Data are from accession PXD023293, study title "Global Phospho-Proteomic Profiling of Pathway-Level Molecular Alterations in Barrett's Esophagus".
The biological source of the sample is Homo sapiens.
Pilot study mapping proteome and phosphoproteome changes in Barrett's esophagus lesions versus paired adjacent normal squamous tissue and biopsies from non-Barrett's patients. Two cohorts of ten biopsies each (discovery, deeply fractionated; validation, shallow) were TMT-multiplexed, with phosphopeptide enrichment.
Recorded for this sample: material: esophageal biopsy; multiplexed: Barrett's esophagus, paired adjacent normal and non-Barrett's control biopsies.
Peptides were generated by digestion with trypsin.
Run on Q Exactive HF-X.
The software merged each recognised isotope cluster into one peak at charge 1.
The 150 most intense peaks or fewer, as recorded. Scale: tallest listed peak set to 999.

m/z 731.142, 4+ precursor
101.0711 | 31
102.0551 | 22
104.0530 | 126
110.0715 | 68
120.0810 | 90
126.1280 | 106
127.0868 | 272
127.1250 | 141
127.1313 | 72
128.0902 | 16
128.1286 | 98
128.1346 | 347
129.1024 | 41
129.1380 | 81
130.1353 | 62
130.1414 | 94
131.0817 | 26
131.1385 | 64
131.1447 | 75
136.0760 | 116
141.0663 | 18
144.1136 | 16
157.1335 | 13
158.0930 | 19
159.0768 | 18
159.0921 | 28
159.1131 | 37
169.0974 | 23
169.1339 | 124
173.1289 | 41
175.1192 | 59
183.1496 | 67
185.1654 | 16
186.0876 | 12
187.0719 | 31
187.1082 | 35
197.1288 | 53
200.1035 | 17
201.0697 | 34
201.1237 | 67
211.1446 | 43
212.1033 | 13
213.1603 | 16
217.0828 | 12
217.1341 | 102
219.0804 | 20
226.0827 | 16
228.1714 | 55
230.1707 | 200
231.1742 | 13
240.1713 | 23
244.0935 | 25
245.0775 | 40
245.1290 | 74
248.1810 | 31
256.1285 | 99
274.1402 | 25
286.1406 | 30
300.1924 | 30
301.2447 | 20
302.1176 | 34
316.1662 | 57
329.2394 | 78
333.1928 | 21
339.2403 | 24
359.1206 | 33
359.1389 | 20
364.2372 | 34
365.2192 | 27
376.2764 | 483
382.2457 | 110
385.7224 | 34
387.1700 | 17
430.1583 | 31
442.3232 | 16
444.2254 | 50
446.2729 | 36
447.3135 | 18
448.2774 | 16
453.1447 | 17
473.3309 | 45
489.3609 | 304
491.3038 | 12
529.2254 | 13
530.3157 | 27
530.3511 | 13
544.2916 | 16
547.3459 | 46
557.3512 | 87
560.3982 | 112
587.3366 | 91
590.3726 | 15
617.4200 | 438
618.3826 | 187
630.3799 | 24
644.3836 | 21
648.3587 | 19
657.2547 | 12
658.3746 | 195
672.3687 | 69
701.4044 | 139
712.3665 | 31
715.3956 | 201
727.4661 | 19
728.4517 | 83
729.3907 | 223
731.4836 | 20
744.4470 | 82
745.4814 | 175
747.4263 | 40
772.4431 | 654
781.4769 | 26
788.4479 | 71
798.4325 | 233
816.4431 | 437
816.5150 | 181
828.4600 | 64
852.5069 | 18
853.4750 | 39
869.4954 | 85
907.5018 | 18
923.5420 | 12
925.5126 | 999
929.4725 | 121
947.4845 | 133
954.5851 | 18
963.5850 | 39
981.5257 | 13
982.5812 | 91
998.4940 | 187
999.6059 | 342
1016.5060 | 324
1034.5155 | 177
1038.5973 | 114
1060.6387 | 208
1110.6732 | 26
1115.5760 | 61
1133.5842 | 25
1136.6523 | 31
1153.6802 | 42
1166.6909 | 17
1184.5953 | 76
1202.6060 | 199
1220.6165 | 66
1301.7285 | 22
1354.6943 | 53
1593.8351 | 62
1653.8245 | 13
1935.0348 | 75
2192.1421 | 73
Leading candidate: [TMT6plex]-VSNGAGTMSVSLVADENPFAQGALK[TMT6plex]
Match confidence: high
Modified residues: a TMT 6/10/11-plex tag on the N-terminus and a TMT 6/10/11-plex tag on K25 | Formula: C121[13C]8H211N31[15N]2O41S | Explained intensity: 56% | Protein match: Gelsolin (GSN, P06396) | Location: 303-327 | Neutral mass: 2920.539 Da | Order taken from the database: S2-N3, L12-N17
Matched peaks:
101.07	Q immonium
102.06	E immonium
104.05	M immonium
120.08	F immonium
126.13	reporter
127.13	reporter
127.13	reporter
128.13	reporter
128.13	reporter
129.14	reporter
130.14	reporter
130.14	reporter
131.08	internal GT-CO
131.14	reporter
131.14	reporter
141.07	internal GT-H2O
158.09	internal QG-CO
159.08	internal GT
159.11	internal SV-CO
169.10	internal SV-H2O
173.13	internal SL-CO
185.17	internal LV-CO
186.09	internal QG
187.07	internal AD
187.11	internal SV
200.10	internal AQ
201.07	internal MS-H2O
201.12	internal SL
212.10	internal NP
213.16	internal LV
217.08	internal DE-CO
217.13	internal PF-CO
219.08	internal MS
226.08	internal EN-H2O
230.17	cleaved tag
231.17	cleaved tag 13C
244.09	internal EN
245.08	internal DE
245.13	internal PF
256.13	internal SVS-H2O
274.14	internal SVS
286.14	internal VAD
300.19	internal VSL
301.24	a1
316.17	internal PFA
329.24	b1
359.12	internal DEN
376.28	y1
430.16	internal ADEN
444.23	internal PFAQ
489.36	y2
530.32	b3
560.40	y3
587.34	b4
617.42	y4
630.38	a5
658.37	b5
715.40	b6
728.45	y5-NH3
745.48	y5
788.45	a7
798.43	b7-H2O
816.44	b7
816.52	y6
929.47	b8-H2O
947.48	b8
963.59	y7
1016.51	b9-H2O
1034.52	b9
1060.64	y8
1115.58	b10-H2O
1133.58	b10
1202.61	b11-H2O
1220.62	b11